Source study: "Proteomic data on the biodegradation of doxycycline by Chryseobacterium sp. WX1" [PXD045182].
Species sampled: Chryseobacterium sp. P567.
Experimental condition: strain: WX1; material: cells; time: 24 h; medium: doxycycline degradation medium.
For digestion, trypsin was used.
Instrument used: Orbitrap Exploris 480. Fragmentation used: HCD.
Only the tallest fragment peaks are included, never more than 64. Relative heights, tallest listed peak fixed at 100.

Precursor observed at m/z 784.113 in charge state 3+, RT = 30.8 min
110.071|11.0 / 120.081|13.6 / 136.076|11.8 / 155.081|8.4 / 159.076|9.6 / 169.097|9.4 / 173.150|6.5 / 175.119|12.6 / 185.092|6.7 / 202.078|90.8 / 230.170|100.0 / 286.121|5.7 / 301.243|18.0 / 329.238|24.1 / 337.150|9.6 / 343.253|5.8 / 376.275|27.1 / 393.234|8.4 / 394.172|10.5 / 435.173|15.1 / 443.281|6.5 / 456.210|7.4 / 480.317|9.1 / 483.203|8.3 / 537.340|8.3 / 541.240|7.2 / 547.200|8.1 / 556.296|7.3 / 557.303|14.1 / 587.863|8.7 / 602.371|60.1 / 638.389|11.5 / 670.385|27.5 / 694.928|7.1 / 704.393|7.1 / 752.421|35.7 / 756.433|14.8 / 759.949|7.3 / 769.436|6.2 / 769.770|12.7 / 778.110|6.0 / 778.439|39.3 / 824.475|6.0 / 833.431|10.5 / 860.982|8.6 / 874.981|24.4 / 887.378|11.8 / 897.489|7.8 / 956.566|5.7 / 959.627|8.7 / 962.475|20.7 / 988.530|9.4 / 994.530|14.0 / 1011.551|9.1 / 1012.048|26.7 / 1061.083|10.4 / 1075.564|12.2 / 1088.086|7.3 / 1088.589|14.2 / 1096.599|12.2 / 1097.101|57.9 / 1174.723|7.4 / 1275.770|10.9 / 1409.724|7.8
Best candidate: [+229.1629]-VNNFEEITTNK[+229.1629]PEK[+229.1629]
P(correct): 99%
Molecular formula: C96[13C]12H175N22[15N]3O32; Theoretical neutral mass: 2349.3149 Da; Share of listed intensity explained: 44%; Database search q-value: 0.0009; Observed mass: 2349.317 Da; Termini: one end was not made by the enzyme; Order taken from the database: N3-F4, P12-E13
Assigned peaks: 120.081 -> imm F; 230.170 -> whole tag; 301.243 -> a_1; 329.238 -> b_1; 376.275 -> y_1; 443.281 -> b_2; 480.317 -> y_4(2+); 537.340 -> y_5(2+); 587.863 -> y_6(2+); 602.371 -> y_3; 638.389 -> y_7(2+); 694.928 -> y_8(2+); 704.393 -> b_4; 778.110 -> prec-18(3+); 778.439 -> prec-17(3+); 833.431 -> b_5; 874.981 -> b_11(2+); 959.627 -> y_4; 962.475 -> b_6; 1011.551 -> y_13(2+); 1075.564 -> b_7; 1174.723 -> y_6; 1275.770 -> y_7